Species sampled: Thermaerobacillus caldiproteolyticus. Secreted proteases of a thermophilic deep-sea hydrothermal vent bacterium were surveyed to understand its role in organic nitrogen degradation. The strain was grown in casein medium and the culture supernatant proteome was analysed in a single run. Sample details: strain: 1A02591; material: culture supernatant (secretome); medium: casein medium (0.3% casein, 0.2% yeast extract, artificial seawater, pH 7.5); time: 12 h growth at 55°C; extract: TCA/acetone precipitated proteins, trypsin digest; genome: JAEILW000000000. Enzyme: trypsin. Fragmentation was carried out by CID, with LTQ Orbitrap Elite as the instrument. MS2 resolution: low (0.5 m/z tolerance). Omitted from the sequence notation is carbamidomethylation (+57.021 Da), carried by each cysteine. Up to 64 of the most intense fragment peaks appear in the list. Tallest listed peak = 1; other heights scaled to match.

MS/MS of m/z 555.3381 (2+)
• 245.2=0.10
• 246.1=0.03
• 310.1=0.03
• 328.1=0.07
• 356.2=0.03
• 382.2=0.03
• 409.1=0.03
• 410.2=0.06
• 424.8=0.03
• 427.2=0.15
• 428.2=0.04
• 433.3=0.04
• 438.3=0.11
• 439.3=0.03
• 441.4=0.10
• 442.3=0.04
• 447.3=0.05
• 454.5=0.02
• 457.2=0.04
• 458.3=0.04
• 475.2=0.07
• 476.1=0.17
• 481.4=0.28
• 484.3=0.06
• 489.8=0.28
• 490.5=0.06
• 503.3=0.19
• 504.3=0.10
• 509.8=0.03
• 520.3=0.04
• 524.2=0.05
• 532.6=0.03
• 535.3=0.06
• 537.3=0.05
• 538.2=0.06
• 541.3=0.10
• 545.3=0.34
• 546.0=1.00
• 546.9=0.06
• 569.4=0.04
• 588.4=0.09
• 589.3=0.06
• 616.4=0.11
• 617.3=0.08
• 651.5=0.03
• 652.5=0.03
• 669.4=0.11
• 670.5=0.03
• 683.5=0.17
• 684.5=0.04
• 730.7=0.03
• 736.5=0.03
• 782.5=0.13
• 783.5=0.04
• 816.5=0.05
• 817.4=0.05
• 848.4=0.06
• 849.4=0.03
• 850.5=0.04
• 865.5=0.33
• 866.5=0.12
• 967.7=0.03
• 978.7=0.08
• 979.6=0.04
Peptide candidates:
1. AAGQVNKPVLL (prob. 99%)
Molecular formula: C50H88N14O14 | Matched intensity: 56% | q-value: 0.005 | From protein: 3-deoxy-7-phosphoheptulonate synthase/chorismate mutase (HNR31_000589, A0A7V9Z4D2) | Location: 220-230 | Precursor neutral mass: 1108.662 Da | Termini: one end was not made by the enzyme | Residues whose order the peaks leave open: G3-Q4, P8-V9
What each peak is: [(245.2, "y2"), (310.1, "b4-H2O"), (328.1, "b4"), (409.1, "b5-H2O"), (410.2, "b5-NH3"), (427.2, "b5"), (428.2, "b5 isotope"), (441.4, "y4"), (442.3, "y4 isotope"), (484.3, "y9^2+"), (489.8, "b10^2+"), (524.2, "b6-NH3"), (541.3, "b6"), (546.0, "parent-H2O^2+"), (569.4, "y5"), (669.4, "b7"), (670.5, "b7 isotope"), (683.5, "y6"), (684.5, "y6 isotope"), (782.5, "y7"), (783.5, "y7 isotope"), (848.4, "b9-NH3"), (849.4, "b9-NH3 isotope"), (865.5, "b9"), (866.5, "b9 isotope"), (978.7, "b10"), (979.6, "b10 isotope")]